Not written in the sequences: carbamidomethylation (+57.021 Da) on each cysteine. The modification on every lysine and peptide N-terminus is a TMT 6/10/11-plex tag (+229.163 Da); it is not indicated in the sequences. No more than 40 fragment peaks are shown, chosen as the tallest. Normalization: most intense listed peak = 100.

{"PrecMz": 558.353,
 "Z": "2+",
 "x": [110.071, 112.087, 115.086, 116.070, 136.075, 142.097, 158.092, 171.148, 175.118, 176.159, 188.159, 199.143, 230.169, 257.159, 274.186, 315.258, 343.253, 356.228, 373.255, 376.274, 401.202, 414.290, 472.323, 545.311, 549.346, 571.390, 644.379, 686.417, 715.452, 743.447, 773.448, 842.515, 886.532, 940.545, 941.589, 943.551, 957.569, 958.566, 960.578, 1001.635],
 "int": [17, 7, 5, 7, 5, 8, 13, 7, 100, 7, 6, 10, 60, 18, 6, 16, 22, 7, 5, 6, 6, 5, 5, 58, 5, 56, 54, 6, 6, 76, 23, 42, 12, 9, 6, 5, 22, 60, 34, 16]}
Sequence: LSDVVVVR, 0.99
Modifications: only the fixed ones | Molecular formula: C47[13C]4H91N12[15N]O14 | Explained intensity: 73% | Bond coverage: 7 of 7 | Protein: Nematocyst expressed protein 3-like (v1g238655, A7RJ13) | Measured neutral mass: 1114.691 Da | Order not shown by the fragments: none
Annotation: 112.087 (immonium R-NH3) | 158.092 (y1-NH3) | 171.148 (VV-CO internal) | 175.118 (y1) | 199.143 (VV internal) | 230.169 (cleaved tag) | 257.159 (y2-NH3) | 274.186 (y2) | 315.258 (a1) | 343.253 (b1) | 356.228 (y3-NH3) | 373.255 (y3) | 401.202 (SDVV internal) | 472.323 (y4) | 545.311 (b3) | 549.346 (precursor-H2O++) | 571.390 (y5) | 644.379 (b4) | 686.417 (y6) | 715.452 (a5) | 743.447 (b5) | 773.448 (y7) | 842.515 (b6) | 941.589 (b7)

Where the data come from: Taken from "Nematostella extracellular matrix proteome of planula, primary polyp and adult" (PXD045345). The sample analysed here came from Nematostella vectensis. Enzyme used for proteolysis: trypsin. MS instrument: Q Exactive.